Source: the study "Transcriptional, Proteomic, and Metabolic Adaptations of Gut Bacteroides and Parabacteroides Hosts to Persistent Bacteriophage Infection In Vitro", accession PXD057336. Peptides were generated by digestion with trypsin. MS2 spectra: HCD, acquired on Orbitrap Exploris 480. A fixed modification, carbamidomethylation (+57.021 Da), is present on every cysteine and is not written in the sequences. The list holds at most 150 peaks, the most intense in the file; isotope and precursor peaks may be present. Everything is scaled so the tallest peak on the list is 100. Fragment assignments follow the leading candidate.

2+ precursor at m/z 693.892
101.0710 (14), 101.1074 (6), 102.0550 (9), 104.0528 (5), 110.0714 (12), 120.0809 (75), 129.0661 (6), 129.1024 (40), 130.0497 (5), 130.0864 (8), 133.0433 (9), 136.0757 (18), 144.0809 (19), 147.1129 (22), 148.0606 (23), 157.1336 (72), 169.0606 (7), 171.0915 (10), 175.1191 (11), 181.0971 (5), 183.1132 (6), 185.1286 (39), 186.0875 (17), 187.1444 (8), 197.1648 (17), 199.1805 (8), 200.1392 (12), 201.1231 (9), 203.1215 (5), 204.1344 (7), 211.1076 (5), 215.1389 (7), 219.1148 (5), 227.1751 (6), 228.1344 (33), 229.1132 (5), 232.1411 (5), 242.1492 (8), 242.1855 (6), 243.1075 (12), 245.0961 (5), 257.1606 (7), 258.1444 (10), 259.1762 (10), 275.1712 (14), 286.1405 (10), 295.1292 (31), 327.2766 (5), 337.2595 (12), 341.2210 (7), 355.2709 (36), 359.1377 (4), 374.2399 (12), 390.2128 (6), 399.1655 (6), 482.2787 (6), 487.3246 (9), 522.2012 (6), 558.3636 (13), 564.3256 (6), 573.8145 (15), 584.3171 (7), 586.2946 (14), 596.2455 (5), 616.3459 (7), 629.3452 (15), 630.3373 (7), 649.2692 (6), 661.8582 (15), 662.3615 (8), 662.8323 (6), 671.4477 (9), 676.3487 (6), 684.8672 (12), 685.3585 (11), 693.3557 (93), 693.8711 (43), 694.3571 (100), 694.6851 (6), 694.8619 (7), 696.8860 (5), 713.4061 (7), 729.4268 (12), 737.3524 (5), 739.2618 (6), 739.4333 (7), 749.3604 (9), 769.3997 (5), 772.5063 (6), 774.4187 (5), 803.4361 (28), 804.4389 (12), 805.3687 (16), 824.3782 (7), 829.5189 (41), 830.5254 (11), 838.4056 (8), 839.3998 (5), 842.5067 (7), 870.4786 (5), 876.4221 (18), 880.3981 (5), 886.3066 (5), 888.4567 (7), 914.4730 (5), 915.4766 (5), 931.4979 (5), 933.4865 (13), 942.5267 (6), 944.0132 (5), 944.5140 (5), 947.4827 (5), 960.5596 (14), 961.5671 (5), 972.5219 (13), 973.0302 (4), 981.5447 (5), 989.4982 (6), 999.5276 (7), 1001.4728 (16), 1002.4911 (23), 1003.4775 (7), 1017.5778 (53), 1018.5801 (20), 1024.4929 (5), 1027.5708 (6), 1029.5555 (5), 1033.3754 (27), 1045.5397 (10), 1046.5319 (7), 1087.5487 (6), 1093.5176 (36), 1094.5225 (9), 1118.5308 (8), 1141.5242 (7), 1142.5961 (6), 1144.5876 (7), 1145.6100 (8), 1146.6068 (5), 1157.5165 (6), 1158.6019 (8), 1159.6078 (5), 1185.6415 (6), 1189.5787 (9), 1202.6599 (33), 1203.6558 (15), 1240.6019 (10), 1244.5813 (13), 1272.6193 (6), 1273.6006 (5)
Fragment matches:
- 147.1129: y1 +K
- 275.1712: y2 +Q
- 374.2399: y3 +V
- 487.3246: y4 +L
- 558.3636: y5 +A
- 671.4477: y6 +L
- 829.5189: y8 +GT
- 960.5596: y9 +M
- 1017.5778: y10 +G
- 1202.6599: y12 +GQ
- 185.1286: b2 +AI
- 242.1492: b3 +G
- 129.1024: y1-H2O
- 130.0864: y1-NH3
- 257.1606: y2-H2O
- 258.1444: y2-NH3
- 564.3256: y11-H2O++
- 1185.6415: y12-NH3
- 157.1336: a2
- 243.1075: int(GQG)
- 341.2210: int(LVQ)
- 101.0710: Imm-Q
- 101.1074: Imm-K
- 104.0528: Imm-M
- 830.5254: y8 13C
- 961.5671: y9 13C
- 1018.5801: y10 13C
- 1203.6558: y12 13C
Rank 1: AIGQGMGTLALVQK, 99%
Mods: none; Molecular formula: C60H107N17O18S; Monoisotopic mass: 1385.7701 Da; Share of listed intensity explained: 26%; From protein: RloB domain-containing protein (DWX27_07185, A0A3E4KRX6); Location: 56-69; Organism: Bacteroides intestinalis; Observed mass: 1385.769 Da
Probably co-isolated: KLLPTCYGCFE [z=2] - y1 148.0606, b2 242.1855, y2 295.1292, b3 355.2709, b6 713.4061, b8 933.4865, y8 1033.3754, b9 1093.5176